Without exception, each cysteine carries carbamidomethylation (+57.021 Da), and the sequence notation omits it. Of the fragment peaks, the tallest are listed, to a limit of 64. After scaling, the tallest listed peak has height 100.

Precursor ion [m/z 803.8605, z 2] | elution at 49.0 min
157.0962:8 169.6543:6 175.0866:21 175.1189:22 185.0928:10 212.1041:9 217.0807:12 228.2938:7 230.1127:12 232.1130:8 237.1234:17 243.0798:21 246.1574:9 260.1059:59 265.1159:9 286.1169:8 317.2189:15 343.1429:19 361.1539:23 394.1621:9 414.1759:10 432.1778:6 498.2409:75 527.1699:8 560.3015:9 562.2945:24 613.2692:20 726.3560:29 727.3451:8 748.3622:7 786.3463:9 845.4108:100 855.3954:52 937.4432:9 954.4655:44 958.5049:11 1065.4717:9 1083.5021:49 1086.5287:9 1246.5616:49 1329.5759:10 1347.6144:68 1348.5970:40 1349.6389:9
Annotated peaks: 498.2409 [y4] | 1347.6144 [y11] | 260.1059 [b2] | 855.3954 [y7] | 1083.5021 [y9] | 1246.5616 [y10] | 954.4655 [y8] | 726.3560 [y6] | 361.1539 [b3] | 175.1189 [y1] | 243.0798 [b2-NH3] | 613.2692 [y5] | 343.1429 [b3-H2O] | 237.1234 [internal-TY-CO] | 230.1127 [internal-QT] | 394.1621 [internal-TYE] | 212.1041 [internal-QT-H2O] | 265.1159 [internal-TY] | 937.4432 [y8-NH3] | 232.1130 [a2]
Sequence: MQTYEVELDGHER
Confidence in the match: very strong
Modifications: none
Elemental formula: C67H103N19O25S
Intensity explained: 62%
Protein match: Succinate dehydrogenase iron-sulfur subunit (sdhB, Q1LKG6)
Organism: Cupriavidus metallidurans
Neutral mass: 1605.706 Da
Residues the ladder does not order: M1-Q2, G10-E12

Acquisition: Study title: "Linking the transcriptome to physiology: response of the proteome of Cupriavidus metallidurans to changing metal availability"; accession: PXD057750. The biological source of the sample is Cupriavidus metallidurans CH34. Digest: trypsin. MS2 spectra: HCD, acquired on Orbitrap Exploris 480.